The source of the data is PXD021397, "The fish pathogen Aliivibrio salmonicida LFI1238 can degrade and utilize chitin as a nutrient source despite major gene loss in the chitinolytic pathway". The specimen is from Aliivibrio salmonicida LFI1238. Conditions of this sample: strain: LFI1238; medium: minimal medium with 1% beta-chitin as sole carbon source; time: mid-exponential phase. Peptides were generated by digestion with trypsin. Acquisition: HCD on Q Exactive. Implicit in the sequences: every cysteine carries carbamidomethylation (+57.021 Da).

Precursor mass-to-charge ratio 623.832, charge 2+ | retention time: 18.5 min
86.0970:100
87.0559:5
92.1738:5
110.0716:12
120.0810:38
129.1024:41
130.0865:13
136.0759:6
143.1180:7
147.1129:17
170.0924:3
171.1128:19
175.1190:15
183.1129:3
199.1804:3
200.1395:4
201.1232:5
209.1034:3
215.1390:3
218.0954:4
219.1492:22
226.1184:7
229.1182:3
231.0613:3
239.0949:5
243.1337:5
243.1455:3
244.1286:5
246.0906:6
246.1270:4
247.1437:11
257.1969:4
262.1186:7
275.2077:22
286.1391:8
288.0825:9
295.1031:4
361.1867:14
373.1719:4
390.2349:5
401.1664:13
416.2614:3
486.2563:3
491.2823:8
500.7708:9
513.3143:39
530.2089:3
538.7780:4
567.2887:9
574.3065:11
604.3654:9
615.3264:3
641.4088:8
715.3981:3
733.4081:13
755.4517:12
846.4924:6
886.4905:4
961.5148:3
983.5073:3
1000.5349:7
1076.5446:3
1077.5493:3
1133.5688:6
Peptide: LGDDLELTDKK
P(correct): 0.99
PTMs: none
Explained intensity: 55%
Bond coverage: 10 of 10
Protein match: Aspartate--tRNA ligase (aspS, B6EGJ1)
Protein's organism: Aliivibrio salmonicida
Measured neutral mass: 1245.649 Da
Fragment assignments:
86.0970:100 <imm(L/I)>
87.0559:5 <?>
92.1738:5 <?>
110.0716:12 <?>
120.0810:38 <?>
129.1024:41 <y1-H2O>
130.0865:13 <y1-NH3>
136.0759:6 <?>
143.1180:7 <a2>
147.1129:17 <y1>
170.0924:3 <?>
171.1128:19 <b2>
175.1190:15 <?>
183.1129:3 <?>
199.1804:3 <?>
200.1395:4 <?>
201.1232:5 <int(DL-CO)>
209.1034:3 <?>
215.1390:3 <int(LT)>
218.0954:4 <?>
219.1492:22 <?>
226.1184:7 <?>
229.1182:3 <int(DL)>
231.0613:3 <int(DD)>
239.0949:5 <?>
243.1337:5 <int(LE)>
243.1455:3 <?>
244.1286:5 <int(DK)>
246.0906:6 <?>
246.1270:4 <?>
247.1437:11 <?>
257.1969:4 <y2-H2O>
262.1186:7 <?>
275.2077:22 <y2>
286.1391:8 <b3>
288.0825:9 <int(GDD)>
295.1031:4 <?>
361.1867:14 <?>
373.1719:4 <a4>
390.2349:5 <y3>
401.1664:13 <b4>
416.2614:3 <?>
486.2563:3 <?>
491.2823:8 <y4>
500.7708:9 <?>
513.3143:39 <?>
530.2089:3 <?>
538.7780:4 <y9²⁺>
567.2887:9 <y10²⁺>
574.3065:11 <?>
604.3654:9 <y5>
615.3264:3 <?>
641.4088:8 <?>
715.3981:3 <y6-H2O>
733.4081:13 <y6>
755.4517:12 <?>
846.4924:6 <y7>
886.4905:4 <?>
961.5148:3 <y8>
983.5073:3 <?>
1000.5349:7 <?>
1076.5446:3 <y9>
1077.5493:3 <y9 M+1>
1133.5688:6 <y10>